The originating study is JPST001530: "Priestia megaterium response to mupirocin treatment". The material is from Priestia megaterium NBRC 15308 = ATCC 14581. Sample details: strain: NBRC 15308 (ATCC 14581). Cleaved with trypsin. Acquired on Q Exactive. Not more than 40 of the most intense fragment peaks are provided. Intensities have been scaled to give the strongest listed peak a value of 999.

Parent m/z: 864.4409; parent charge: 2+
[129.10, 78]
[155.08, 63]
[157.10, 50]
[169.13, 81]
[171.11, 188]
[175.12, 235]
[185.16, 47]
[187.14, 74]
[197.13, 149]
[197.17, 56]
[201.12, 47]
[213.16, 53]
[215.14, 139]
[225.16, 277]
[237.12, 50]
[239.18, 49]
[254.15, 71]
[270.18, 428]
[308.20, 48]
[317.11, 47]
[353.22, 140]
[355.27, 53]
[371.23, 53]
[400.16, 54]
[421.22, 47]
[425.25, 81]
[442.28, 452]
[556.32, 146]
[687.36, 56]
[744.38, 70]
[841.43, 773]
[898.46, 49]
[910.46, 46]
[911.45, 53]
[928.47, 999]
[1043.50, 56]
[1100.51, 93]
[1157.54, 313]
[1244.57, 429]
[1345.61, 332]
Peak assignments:
m/z 928.47: y9
m/z 841.43: y8
m/z 442.28: y4
m/z 1244.57: y13
m/z 270.18: b3
m/z 1345.61: y14
m/z 1157.54: y12
m/z 175.12: y1
m/z 171.11: b2
m/z 197.13: int LT-H2O
m/z 556.32: y5
m/z 215.14: int LT
m/z 1100.51: y11
m/z 425.25: y4-NH3
m/z 129.10: int GV-CO
m/z 187.14: int LT-CO
m/z 744.38: y7
m/z 155.08: int PG
m/z 1043.50: y10
m/z 687.36: y6
m/z 400.16: int PGMN
m/z 371.23: int GVLT
m/z 213.16: int VL
m/z 157.10: int GV
m/z 185.16: int VL-CO
m/z 317.11: int SGGD
m/z 910.46: y9-H2O
ID: IGVLTSGGDSPGMNPAVR 0.99
Elemental formula: C72H122N22O25S
Theoretical neutral mass: 1726.8672 Da
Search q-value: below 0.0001
Protein: ATP-dependent 6-phosphofructokinase (pfkA, A0A0B6AL25)
Position in protein: 4-21
Protein's organism: Priestia megaterium
Residues the ladder does not order: I1-G2, P15-V17